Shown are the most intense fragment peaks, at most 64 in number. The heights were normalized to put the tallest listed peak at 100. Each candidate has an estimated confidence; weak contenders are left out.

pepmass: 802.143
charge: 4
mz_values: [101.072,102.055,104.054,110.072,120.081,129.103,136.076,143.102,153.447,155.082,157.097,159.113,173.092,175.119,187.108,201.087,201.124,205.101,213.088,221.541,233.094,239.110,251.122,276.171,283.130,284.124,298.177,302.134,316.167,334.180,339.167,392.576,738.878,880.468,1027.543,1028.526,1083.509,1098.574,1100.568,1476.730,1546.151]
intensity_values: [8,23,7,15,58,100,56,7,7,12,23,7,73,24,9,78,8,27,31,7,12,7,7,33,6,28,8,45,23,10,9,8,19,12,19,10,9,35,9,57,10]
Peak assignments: 175.12 y1 +R, 880.47 y7, 1027.54 y8 +F, 1098.57 y9 +A, 1476.73 y13, 738.88 y13 2+, 201.09 b2 +AE, 302.13 b3 +T, 284.12 b3-H2O, 173.09 a2, 159.11 internal SV-CO, 187.11 internal SV, 205.10 internal TM-CO, 213.09 internal PD, 233.09 internal TM, 276.17 internal FK, 101.07 immonium Q, 102.06 immonium E, 104.05 immonium M, 110.07 immonium H, 120.08 immonium F, 136.08 immonium Y
Match: AETMFSVFKPDIEAYPSGHAFFMQSVLR (prob. 0.90)
Formula: C148H217N35O41S2 | Calculated mass: 3204.5413 Da | Cleavages seen: 7 of 27 | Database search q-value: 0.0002 | Observed mass: 3204.543 Da | Order not shown by the fragments: A1-E2, M4-Y15, P16-H19, F22-L27

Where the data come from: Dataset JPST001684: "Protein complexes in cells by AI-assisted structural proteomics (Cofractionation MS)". The sample originates from Bacillus subtilis subsp. subtilis str. 168. Experimental condition: strain: 168. Proteolysis was carried out with trypsin. Instrument for these spectra: Q Exactive.